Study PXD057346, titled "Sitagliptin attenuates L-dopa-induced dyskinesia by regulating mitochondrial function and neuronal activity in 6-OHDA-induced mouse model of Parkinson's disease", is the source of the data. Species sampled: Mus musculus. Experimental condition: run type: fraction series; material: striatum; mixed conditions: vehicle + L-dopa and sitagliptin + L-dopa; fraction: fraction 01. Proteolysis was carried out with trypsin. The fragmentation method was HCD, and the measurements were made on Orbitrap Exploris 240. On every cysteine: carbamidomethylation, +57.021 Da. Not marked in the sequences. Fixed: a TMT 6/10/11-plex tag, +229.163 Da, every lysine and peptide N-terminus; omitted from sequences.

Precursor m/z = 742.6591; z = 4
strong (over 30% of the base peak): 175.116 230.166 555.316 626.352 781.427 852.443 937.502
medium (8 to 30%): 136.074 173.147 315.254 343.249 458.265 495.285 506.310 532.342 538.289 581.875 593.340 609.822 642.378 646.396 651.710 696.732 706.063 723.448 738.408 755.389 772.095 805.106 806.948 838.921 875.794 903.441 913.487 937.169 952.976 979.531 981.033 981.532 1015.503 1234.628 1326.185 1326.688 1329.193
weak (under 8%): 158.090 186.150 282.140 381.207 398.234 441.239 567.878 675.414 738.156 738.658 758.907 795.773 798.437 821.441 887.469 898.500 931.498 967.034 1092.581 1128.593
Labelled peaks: 175.116 = y1, 458.265 = y4, 555.316 = y5, 626.352 = y6, 755.389 = y7, 852.443 = y8, 1015.503 = y9, 758.907 = y12 2+, 838.921 = y13 2+, 903.441 = y14 2+, 952.976 = y15 2+, 821.441 = y18 3+, 875.794 = y19 3+, 343.249 = b1, 506.310 = b2, 593.340 = b3, 532.342 = b5 2+, 581.875 = b6 2+, 646.396 = b7 2+, 798.437 = b10 2+, 651.710 = b11 3+, 706.063 = b12 3+, 781.427 = b14 3+, 805.106 = b15 3+, 158.090 = y1-NH3, 441.239 = y4-NH3, 538.289 = y5-NH3, 315.254 = a1, 738.156 = p-H2O 4+, 738.408 = p-NH3 4+, 282.140 = internal PPS, 381.207 = internal PPSV, 136.074 = Y immonium, 230.166 = tag ion, 738.658 = p-NH3 4+ M+1
Suggested sequence: IYSLKVECGSKYPEAPPSVR, 0.99
Formula: C126[13C]12H222N29[15N]3O37S; Mass error: -14.6 ppm; Backbone bonds with an ion: 15 of 19; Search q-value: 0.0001; Protein's organism: Mus musculus; Precursor neutral mass: 2966.607 Da; Stretches of unproven order: L4-K5, G9-S10, P17-V19